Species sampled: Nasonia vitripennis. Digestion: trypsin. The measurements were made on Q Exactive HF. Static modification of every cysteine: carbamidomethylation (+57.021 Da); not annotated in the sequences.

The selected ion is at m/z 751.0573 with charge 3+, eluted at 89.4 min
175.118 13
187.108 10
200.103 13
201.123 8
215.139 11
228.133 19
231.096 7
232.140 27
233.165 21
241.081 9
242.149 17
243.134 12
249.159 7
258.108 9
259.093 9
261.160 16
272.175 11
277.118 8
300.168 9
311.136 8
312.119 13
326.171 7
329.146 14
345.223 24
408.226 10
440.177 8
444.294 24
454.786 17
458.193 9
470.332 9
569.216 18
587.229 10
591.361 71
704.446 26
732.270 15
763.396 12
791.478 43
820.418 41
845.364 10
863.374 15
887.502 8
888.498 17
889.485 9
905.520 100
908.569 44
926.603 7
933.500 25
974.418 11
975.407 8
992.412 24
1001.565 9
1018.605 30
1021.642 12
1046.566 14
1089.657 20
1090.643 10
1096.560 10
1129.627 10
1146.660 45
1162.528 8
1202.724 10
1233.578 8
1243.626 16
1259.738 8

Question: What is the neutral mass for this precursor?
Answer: 2250.150 Da, calculated as (m/z − 1.00728) × 3.

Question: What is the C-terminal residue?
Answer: Arginine, symbol R.

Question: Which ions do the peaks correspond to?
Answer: 175.118 = y1, 200.103 = int AQ, 201.123 = int SL, 215.139 = int IE-CO, 228.133 = int IN, 231.096 = a2, 232.140 = y2, 233.165 = int LF-CO, 241.081 = b2-H2O, 242.149 = int IGA, 243.134 = int IE, 258.108 = int QE, 259.093 = b2, 261.160 = int LF, 311.136 = int EAQ-H2O, 312.119 = b3-H2O, 329.146 = int EAQ, 345.223 = y3, 440.177 = b4-H2O, 444.294 = y4, 458.193 = b4, 569.216 = b5-H2O, 587.229 = b5, 591.361 = y5, 704.446 = y6, 732.270 = b6-H2O, 791.478 = y7, 845.364 = b7-H2O, 863.374 = b7, 887.502 = y8-H2O, 888.498 = y8-NH3, 905.520 = y8, 974.418 = b8-H2O, 975.407 = b8-NH3, 992.412 = b8, 1001.565 = y9-NH3, 1018.605 = y9, 1089.657 = y10, 1129.627 = y11-NH3, 1146.660 = y11, 1162.528 = b10, 1233.578 = b11, 1259.738 = y12

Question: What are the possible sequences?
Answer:
  EEAQEYIEIGAINSLFVLGR: very high, 99%

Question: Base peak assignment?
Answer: The peak at m/z 905.520 comes from y8, that is, the last 8 residues (NSLFVLGR), charge 1+.